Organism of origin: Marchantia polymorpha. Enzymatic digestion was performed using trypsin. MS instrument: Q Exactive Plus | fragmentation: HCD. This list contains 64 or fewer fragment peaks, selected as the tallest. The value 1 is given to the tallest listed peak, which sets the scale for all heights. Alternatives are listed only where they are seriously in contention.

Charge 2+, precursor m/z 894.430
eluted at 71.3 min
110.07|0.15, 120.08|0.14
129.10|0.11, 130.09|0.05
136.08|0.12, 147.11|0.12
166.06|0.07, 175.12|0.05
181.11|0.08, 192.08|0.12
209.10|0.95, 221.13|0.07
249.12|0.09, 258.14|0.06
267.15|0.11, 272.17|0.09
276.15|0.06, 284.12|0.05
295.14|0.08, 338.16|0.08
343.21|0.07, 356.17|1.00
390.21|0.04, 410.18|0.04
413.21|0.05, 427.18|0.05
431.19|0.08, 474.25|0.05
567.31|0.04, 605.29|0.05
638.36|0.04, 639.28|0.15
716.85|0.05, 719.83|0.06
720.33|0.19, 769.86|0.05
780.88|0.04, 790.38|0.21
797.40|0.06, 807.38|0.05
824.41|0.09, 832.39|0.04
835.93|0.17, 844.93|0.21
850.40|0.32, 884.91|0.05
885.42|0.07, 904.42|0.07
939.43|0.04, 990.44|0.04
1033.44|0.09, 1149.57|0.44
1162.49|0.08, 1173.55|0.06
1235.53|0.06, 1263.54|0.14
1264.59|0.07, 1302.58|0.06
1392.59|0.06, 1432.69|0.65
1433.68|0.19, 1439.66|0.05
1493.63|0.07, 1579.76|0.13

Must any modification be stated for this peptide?
Modifications to report: none.

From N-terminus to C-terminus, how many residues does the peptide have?
16 residues.

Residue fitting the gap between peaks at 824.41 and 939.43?
Gap of 115.02 observed, consistent with residue mass 115.03 for aspartate (D).

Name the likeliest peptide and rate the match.
AHFPADPLDQEGTYVK, probability 0.99

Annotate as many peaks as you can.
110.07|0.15 [immonium H], 120.08|0.14 [immonium F]
129.10|0.11 [y1-H2O], 130.09|0.05 [y1-NH3]
136.08|0.12 [immonium Y], 147.11|0.12 [y1]
166.06|0.07 [?], 175.12|0.05 [?]
181.11|0.08 [a2], 192.08|0.12 [?]
209.10|0.95 [b2], 221.13|0.07 [?]
249.12|0.09 [?], 258.14|0.06 [?]
267.15|0.11 [?], 272.17|0.09 [?]
276.15|0.06 [?], 284.12|0.05 [internal PAD]
295.14|0.08 [?], 338.16|0.08 [b3-H2O]
343.21|0.07 [?], 356.17|1.00 [b3]
390.21|0.04 [?], 410.18|0.04 [?]
413.21|0.05 [?], 427.18|0.05 [?]
431.19|0.08 [internal FPAD], 474.25|0.05 [?]
567.31|0.04 [y5], 605.29|0.05 [?]
638.36|0.04 [?], 639.28|0.15 [b6]
716.85|0.05 [y13++], 719.83|0.06 [?]
720.33|0.19 [?], 769.86|0.05 [?]
780.88|0.04 [?], 790.38|0.21 [y14++]
797.40|0.06 [?], 807.38|0.05 [y7-NH3]
824.41|0.09 [y7], 832.39|0.04 [?]
835.93|0.17 [?], 844.93|0.21 [?]
850.40|0.32 [y15-NH3++], 884.91|0.05 [?]
885.42|0.07 [p-H2O++], 904.42|0.07 [?]
939.43|0.04 [y8], 990.44|0.04 [?]
1033.44|0.09 [?], 1149.57|0.44 [y10]
1162.49|0.08 [?], 1173.55|0.06 [?]
1235.53|0.06 [?], 1263.54|0.14 [?]
1264.59|0.07 [y11], 1302.58|0.06 [?]
1392.59|0.06 [?], 1432.69|0.65 [y13]
1433.68|0.19 [?], 1439.66|0.05 [?]
1493.63|0.07 [?], 1579.76|0.13 [y14]
Another precursor seems to contribute: FFTETEENNAMMAPR, 2+, precursor 894.39. Ions: 175.12: y1, 272.17: y2, 295.14: b2, 343.21: y3, 474.25: y4, 605.29: y5, 904.42: y8, 1162.49: y10, 1263.54: y11, 1493.63: y13